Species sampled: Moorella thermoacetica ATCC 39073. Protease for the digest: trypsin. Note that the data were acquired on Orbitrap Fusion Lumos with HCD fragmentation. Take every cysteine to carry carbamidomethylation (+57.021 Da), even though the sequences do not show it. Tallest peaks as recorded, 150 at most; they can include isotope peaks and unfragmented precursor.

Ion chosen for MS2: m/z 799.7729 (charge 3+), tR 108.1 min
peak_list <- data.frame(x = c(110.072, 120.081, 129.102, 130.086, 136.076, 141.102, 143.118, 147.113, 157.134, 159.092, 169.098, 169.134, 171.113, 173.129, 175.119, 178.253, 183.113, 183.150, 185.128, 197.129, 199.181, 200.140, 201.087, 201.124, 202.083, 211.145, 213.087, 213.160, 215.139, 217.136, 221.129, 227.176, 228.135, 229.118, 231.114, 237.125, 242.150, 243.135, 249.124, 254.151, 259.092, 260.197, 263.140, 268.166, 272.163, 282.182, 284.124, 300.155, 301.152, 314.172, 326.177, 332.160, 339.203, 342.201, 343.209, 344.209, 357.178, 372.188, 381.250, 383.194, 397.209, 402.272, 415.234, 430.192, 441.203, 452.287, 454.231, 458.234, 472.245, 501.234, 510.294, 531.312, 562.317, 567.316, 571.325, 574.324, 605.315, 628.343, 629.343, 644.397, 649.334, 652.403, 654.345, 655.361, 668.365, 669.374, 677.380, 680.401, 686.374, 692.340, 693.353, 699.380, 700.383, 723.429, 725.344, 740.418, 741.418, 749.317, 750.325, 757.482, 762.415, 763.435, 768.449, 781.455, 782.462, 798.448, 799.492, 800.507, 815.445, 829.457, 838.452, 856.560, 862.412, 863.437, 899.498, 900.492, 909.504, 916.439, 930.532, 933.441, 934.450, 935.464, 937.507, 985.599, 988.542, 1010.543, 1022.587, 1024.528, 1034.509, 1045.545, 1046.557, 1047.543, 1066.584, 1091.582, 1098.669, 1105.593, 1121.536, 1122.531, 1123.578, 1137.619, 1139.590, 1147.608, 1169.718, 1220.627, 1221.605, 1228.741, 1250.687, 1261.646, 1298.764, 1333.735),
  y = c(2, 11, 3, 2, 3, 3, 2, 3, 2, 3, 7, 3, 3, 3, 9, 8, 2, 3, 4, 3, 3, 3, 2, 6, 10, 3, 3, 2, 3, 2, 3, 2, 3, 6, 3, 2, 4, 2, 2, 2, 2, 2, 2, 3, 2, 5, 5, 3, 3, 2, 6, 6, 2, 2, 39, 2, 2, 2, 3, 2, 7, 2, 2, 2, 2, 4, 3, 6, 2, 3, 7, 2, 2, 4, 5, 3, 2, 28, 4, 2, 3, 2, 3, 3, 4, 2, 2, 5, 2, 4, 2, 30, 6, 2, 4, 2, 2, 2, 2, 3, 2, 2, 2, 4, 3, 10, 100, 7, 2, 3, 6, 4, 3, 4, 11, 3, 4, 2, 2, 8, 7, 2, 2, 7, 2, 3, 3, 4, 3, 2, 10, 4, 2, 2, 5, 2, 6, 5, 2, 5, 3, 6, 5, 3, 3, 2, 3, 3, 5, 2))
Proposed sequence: IDPALGLTVADALTFTVAGLDPAR, 99%
Mods: none | Share of listed intensity explained: 43% | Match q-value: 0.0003 | Residues whose order the peaks leave open: I1-D2, V9-D11, T16-V17, P22-A23
Peak identities:
120.081  immonium F
141.102  internal PA-CO
143.118  internal LG-CO
157.134  internal AL-CO
169.098  internal PA
171.113  internal LG
175.119  y1
185.128  internal AL
197.129  internal LT-H2O
201.124  a2
213.087  internal DP
215.139  internal LT
221.129  internal TF-CO
228.135  internal VAG
229.118  b2
231.114  internal TF-H2O
242.150  internal ALG
249.124  internal TF
254.151  internal GLT-H2O
272.163  internal GLT
282.182  internal PAL
284.124  internal DPA
300.155  internal DAL
326.177  b3
339.203  internal PALG
343.209  y3
344.209  y3 isotope
357.178  internal VADA
383.194  internal GLDP
397.209  b4
441.203  y4-NH3
452.287  internal PALGL
458.234  y4
510.294  b5
567.316  b6
571.325  y5
628.343  y6
629.343  y6 isotope
652.403  a7
680.401  b7
699.380  y7
700.383  y7 isotope
763.435  b8-H2O
781.455  b8
782.462  b8 isotope
899.498  y9
1046.557  y10
1066.584  b11
1137.619  b12
1147.608  y11
1250.687  b13
1333.735  b14-H2O
Probable co-eluting peptide: SNVEAIEVLLEAIAK, 2+, precursor 799.95. Ions: y1 147.113, b2 202.083, b3 301.152, y4 402.272, b4 430.192, b5 501.234, y5 531.312, y6 644.397, y7 757.482, y9 985.599, y11 1169.718, y12 1298.764